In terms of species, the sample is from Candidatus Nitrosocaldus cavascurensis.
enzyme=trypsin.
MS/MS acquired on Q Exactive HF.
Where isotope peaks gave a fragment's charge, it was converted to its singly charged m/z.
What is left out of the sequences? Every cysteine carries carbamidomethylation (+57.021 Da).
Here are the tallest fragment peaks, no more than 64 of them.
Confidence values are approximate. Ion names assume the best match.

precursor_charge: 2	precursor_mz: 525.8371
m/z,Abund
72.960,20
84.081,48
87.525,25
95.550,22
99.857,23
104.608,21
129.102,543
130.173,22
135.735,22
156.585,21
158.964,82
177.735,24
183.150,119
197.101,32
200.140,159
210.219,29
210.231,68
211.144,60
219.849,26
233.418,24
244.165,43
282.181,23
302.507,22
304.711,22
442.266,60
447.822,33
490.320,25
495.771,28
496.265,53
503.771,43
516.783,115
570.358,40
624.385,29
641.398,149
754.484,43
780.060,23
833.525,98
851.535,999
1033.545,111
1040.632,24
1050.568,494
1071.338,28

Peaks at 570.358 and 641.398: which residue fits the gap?
The difference is 71.040, which corresponds to alanine (A), residue mass 71.037.

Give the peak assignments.
84.081 (Imm-K-NH3), 129.102 (y1-H2O+), 183.150 (int(PI-CO)), 200.140 (b2+), 211.144 (int(PI)), 244.165 (y2+), 282.181 (int(PIA)), 442.266 (y4+), 490.320 (y9++), 570.358 (y5+), 641.398 (y6+), 754.484 (y7+), 833.525 (y8-H2O+), 851.535 (y8+)

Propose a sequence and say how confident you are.
AKPIAKPTPK (firm, 99%)